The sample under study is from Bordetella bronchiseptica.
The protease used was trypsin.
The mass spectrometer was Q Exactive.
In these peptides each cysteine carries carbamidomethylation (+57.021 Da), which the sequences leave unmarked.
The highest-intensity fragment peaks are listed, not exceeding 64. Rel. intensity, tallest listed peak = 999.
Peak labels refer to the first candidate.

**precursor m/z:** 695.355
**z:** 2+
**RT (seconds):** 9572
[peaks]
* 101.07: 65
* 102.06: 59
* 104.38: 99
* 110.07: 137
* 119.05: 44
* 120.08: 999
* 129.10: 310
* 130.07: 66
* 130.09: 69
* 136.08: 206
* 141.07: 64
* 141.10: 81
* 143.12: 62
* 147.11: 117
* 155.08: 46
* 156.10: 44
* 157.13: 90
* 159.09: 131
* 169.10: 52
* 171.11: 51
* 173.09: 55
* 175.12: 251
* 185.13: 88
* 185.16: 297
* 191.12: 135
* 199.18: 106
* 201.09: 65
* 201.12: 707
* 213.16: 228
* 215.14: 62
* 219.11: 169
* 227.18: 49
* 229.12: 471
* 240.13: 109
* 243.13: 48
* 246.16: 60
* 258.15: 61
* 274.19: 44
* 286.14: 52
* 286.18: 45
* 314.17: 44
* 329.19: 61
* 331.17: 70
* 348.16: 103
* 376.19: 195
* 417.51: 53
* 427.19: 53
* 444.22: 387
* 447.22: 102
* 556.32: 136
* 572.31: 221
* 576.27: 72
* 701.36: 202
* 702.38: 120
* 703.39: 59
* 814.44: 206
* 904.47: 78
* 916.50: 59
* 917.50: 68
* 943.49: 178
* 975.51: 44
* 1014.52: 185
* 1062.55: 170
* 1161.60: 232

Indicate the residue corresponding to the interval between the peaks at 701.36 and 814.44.
With a residue mass of 113.08, leucine or isoleucine (L/I) matches the gap of 113.08.

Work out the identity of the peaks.
| m/z | ion |
|---|---|
| 102.06 | imm(E) |
| 120.08 | imm(F) |
| 155.08 | int. PG |
| 173.09 | int. AE-28 |
| 191.12 | int. FA-28 |
| 201.09 | int. AE |
| 201.12 | a2 |
| 215.14 | int. EL-28 |
| 219.11 | int. FA |
| 229.12 | b2 |
| 240.13 | int. EK-18 |
| 243.13 | int. EL |
| 258.15 | int. EK |
| 314.17 | int. AEL |
| 348.16 | int. FAE |
| 376.19 | b3 |
| 427.19 | y4-17 |
| 444.22 | y4 |
| 447.22 | b4 |
| 572.31 | y5 |
| 576.27 | b5 |
| 701.36 | y6 |
| 814.44 | y7 |
| 943.49 | y8 |
| 1014.52 | y9 |
| 1161.60 | y10 |

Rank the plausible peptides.
DIFAELEKPGRD 0.99

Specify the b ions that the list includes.
b2, b3, b4 and b5.

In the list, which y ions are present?
y4, y5, y6, y7, y8, y9 and y10.

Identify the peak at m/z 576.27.
The annotation at m/z 576.27 is b5, which stands for the first 5 residues (DIFAE), charge 1+.

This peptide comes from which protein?
Protein tex (tex, A0ABR4RHD6), residues 645 to 656.